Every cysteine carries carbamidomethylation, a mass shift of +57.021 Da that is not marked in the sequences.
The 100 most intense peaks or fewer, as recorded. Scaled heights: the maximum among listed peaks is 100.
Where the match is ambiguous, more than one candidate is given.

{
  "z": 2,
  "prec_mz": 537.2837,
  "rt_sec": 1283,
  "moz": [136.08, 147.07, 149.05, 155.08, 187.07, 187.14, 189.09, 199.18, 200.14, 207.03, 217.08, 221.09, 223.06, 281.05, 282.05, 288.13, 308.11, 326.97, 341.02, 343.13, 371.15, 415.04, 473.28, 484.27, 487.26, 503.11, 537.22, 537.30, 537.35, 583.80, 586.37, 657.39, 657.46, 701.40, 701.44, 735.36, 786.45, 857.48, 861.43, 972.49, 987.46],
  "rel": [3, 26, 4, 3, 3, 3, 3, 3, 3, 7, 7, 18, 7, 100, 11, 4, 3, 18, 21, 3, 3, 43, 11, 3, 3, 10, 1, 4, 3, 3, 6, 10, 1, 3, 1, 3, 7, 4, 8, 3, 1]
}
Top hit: TDAEALGIQR
Confidence: strong
Not ruled out: none
PTMs: none | Chemical formula: C44H76N14O17 | Bond coverage: 4 of 9 | Protein match: COP1-interactive protein 1 isoform X1 (LOC101509420, A0A1S3E9R6) | Residues: 186-195 | Species: Cicer arietinum
Annotation:
189.09 a2
217.08 b2
473.28 y4
586.37 y5
786.45 y7
857.48 y8

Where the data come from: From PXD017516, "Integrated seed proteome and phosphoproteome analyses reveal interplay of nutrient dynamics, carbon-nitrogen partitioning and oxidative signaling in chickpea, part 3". The specimen is from Cicer arietinum. Phenol extraction with methanolic ammonium acetate precipitation, TFE-based in-solution trypsin digestion, TiO2 phosphopeptide enrichment; LC-MS/MS on TripleTOF 6600. Experimental condition: material: seed; extract: TiO2 phosphopeptide enrichment. The peptides result from digestion with trypsin. The measurements were made on TripleTOF 6600.